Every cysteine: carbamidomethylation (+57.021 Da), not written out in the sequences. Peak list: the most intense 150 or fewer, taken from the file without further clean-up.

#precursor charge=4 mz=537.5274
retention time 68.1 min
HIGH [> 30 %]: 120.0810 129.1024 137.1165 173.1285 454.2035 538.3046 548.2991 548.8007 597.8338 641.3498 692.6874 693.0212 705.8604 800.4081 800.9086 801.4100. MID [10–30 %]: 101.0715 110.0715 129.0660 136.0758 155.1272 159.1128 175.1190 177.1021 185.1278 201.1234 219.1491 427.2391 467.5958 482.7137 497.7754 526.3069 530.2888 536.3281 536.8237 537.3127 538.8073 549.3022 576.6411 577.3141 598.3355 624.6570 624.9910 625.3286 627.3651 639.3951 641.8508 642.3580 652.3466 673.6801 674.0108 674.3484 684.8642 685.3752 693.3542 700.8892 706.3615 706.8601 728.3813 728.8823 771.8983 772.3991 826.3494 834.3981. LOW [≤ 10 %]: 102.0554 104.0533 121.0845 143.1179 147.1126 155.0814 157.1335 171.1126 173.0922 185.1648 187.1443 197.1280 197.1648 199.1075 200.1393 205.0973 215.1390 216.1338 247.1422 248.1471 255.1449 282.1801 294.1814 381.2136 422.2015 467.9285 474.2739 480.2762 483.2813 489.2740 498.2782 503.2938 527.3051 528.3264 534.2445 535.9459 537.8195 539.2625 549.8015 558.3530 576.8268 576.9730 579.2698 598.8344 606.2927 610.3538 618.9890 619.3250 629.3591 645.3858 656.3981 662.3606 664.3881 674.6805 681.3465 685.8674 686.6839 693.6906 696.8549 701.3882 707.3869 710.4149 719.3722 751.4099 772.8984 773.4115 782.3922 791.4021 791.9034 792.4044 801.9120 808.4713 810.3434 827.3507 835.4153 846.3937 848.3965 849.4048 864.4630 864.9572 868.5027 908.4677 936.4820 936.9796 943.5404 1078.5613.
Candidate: AGFGSKGSSSSVTSRVYQVSR
Match probability: 99%
Molecular formula: C90H147N29O32
Theoretical neutral mass: 2146.0767 Da
Mass error: +1.8 ppm
Share of listed intensity explained: 57%
Protein match: Desmin (DES, P17661)
Residues: 38-58
Precursor neutral mass: 2146.080 Da
Fragment annotation:
175.1190,y1
489.2740,y4
652.3466,y5
751.4099,y6
497.7754,y8^2
548.2991,y9^2
597.8338,y10^2
641.3498,y11^2
684.8642,y12^2
728.3813,y13^2
771.8983,y14^2
800.4081,y15^2
864.4630,y16^2
576.6411,y16^3
936.4820,y18^2
624.6570,y18^3
673.6801,y19^3
692.6874,y20^3
129.0660,b2
1078.5613,y9-NH3
719.3722,y13-H2O^2
791.4021,y15-H2O^2
848.3965,b10-H2O
101.0715,a2
173.1285,internal VT-CO
177.1021,internal GF-CO
201.1234,internal VT
205.0973,internal GF
216.1338,internal SK
120.0810,Imm-F
136.0758,Imm-Y
121.0845,Imm-F isotope
498.2782,y8^2 isotope
548.8007,y9^2 isotope
549.3022,y9^2 2nd isotope
549.8015,y9^2 3rd isotope
576.9730,y16^3 isotope
598.3355,y10^2 isotope
598.8344,y10^2 2nd isotope
624.9910,y18^3 isotope
625.3286,y18^3 2nd isotope
641.8508,y11^2 isotope
642.3580,y11^2 2nd isotope
674.0108,y19^3 isotope
674.3484,y19^3 2nd isotope
674.6805,y19^3 3rd isotope
693.0212,y20^3 isotope
693.3542,y20^3 2nd isotope
693.6906,y20^3 3rd isotope
728.8823,y13^2 isotope
772.3991,y14^2 isotope
772.8984,y14^2 2nd isotope
791.9034,y15-H2O^2 isotope
792.4044,y15-H2O^2 2nd isotope
800.9086,y15^2 isotope
801.4100,y15^2 2nd isotope
801.9120,y15^2 3rd isotope
849.4048,b10-H2O isotope
864.9572,y16^2 isotope
936.9796,y18^2 isotope

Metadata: Organism(s): Homo sapiens. Conditions of this sample: material: FFPE prostate tissue; extract: whole cell protein extract; method: super-SILAC spike-in, SAX fractionation, Q Exactive. Protease for the digest: trypsin. Method used for fragmentation: HCD.